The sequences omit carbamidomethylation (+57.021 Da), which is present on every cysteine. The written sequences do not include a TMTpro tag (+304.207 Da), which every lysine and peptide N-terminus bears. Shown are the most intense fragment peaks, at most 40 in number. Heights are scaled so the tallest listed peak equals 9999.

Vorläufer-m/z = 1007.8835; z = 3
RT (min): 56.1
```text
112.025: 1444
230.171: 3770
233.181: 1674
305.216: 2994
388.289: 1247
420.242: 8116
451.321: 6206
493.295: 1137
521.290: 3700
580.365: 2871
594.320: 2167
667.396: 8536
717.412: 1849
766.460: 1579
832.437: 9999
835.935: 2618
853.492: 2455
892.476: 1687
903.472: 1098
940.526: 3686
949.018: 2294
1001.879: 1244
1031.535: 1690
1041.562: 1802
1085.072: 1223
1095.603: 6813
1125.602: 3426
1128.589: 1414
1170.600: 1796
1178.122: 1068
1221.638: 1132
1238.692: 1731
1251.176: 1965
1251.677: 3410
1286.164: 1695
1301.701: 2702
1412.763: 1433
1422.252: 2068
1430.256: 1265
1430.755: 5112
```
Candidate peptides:
  DTPVDAQRPIGSEILGQSSVSEK (confidence 99%)
Modifications: only the fixed ones; Calculated monoisotopic mass: 3020.6275 Da; Precursor mass error: +0.4 ppm; Bond coverage: 16 of 22; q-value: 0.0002; Protein match: WD repeat-containing protein 47 (WDR47, O94967); Location: 378-400; Taxon: Homo sapiens; Measured neutral mass: 3020.629 Da; Residues the ladder does not order: P3-V4, P9-E13, G16-Q17
Explained peaks:
m/z 451.321: y1+
m/z 580.365: y2+
m/z 667.396: y3+
m/z 766.460: y4+
m/z 853.492: y5+
m/z 940.526: y6+
m/z 1125.602: y8+
m/z 1238.692: y9+
m/z 1095.603: y18++
m/z 1251.176: y21++
m/z 1301.701: y22++
m/z 420.242: b1+
m/z 521.290: b2+
m/z 717.412: b4+
m/z 832.437: b5+
m/z 903.472: b6+
m/z 1031.535: b7+
m/z 594.320: b8++
m/z 835.935: b13++
m/z 892.476: b14++
m/z 949.018: b15++
m/z 1041.562: b17++
m/z 1085.072: b18++
m/z 1128.589: b19++
m/z 1178.122: b20++
m/z 1221.638: b21++
m/z 1286.164: b22++
m/z 1170.600: b8-NH3+
m/z 493.295: a2+
m/z 1001.879: precursor-H2O+++
m/z 305.216: intact tag
m/z 1251.677: y21++ iso1

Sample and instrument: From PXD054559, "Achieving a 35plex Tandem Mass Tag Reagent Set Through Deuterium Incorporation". Source species: Homo sapiens. The protein sample was treated with trypsin for digestion. Fragmentation: HCD.